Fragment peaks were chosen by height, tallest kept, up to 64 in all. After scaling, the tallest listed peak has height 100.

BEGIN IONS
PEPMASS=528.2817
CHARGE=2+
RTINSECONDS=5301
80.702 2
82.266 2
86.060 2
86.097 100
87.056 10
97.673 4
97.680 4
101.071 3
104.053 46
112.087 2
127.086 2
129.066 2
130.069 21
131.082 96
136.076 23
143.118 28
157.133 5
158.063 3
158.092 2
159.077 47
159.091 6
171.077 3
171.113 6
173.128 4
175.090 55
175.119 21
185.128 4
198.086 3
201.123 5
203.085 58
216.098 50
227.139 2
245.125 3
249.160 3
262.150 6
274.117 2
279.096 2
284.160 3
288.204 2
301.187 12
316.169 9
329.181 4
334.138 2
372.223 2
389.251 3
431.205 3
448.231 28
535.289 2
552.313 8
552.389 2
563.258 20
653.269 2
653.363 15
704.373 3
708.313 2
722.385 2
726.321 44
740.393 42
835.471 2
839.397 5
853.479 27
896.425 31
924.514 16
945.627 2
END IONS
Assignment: MALSTYTLR, probability 99%
Modifications: none
Calculated monoisotopic mass: 1054.5481 Da
Cleavages seen: 8 of 8
Source protein: Ribosomal protein L9 domain-containing protein (LtaPh_0802300, A0A640K9C0)
Taxon: Leishmania tarentolae
Observed mass: 1054.549 Da
Peaks accounted for: y1+ at 175.119, y2+ at 288.204, y3+ at 389.251, y4+ at 552.313, y5+ at 653.363, y6+ at 740.393, y7+ at 853.479, y8+ at 924.514, b2+ at 203.085, b3+ at 316.169, y1-NH3+ at 158.092, y3-NH3+ at 372.223, y4-NH3+ at 535.289, y6-H2O+ at 722.385, y7-H2O+ at 835.471, a2+ at 175.090, internal AL-CO at 157.133, internal LS-CO at 173.128, internal AL at 185.128, internal LS at 201.123, imm L/I at 86.097, imm M at 104.053, imm R-NH3 at 112.087, imm Y at 136.076
Probably mixed in: SAGLYDWSR [z=2] - b2+ at 159.077, b3+ at 216.098, y2+ at 262.150, b4+ at 329.181, y3+ at 448.231, y4+ at 563.258, y5+ at 726.321, y7+ at 896.425

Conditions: Organisms in this study: Leishmania tarentolae and Trypanosoma cruzi cruzi. The enzyme used for digestion was trypsin. Mass spectrometer Q Exactive, fragmentation HCD.